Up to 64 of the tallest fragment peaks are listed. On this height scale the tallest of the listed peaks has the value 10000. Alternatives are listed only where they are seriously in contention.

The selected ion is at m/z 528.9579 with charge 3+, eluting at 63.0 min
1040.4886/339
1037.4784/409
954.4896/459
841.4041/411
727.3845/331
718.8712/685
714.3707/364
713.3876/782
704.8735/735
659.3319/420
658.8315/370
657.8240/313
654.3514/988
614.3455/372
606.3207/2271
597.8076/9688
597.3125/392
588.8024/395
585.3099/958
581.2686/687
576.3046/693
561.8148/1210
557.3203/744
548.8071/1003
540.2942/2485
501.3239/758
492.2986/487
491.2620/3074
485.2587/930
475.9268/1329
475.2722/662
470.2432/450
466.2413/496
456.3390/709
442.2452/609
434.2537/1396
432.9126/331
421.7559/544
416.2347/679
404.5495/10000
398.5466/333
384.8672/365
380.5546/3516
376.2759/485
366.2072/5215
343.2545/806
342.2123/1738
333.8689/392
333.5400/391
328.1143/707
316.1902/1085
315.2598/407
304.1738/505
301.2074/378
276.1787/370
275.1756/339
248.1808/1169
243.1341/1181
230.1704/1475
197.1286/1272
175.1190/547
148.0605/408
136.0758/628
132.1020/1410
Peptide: [TMT6plex]-ASSRPRPDDLEI [confident]
Elemental formula: C64[13C]4H114N19[15N]O23
Calculated monoisotopic mass: 1583.8470 Da
Error: +3.1 ppm
Backbone bonds with an ion: 6 of 11
Protein: Gap junction alpha-1 protein (Gja1, P23242)
Species: Mus musculus
Measured neutral mass: 1583.852 Da
Residues the ladder does not order: P5-D8, L10-E11
Peaks accounted for: 597.8076 b(9)-NH3++; 540.2942 b(8)-NH3++; 606.3207 b(9)++; 230.1704 cleaved tag; 132.1020 y(1); 434.2537 b(6)-NH3++; 243.1341 y(2)-H2O; 316.1902 b(4)++; 548.8071 b(8)++; 654.3514 b(10)-NH3++; 328.1143 int PDD; 581.2686 int PRPDD; 718.8712 b(11)-NH3++; 475.2722 b(3); 466.2413 int PRPD; 954.4896 y(8); 597.3125 b(9)-H2O++; 301.2074 b(1); 614.3455 b(4)-NH3; 727.3845 b(11)++

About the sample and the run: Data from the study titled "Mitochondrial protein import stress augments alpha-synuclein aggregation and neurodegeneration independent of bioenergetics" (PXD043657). Sampled organism(s): Mus musculus. Recorded for this sample: material: spinal cord, Triton X-100 insoluble fraction; extract: 0.5% Triton X-100 insoluble fraction. Proteins were subjected to digestion with trypsin. Spectrometer: Orbitrap Fusion Lumos.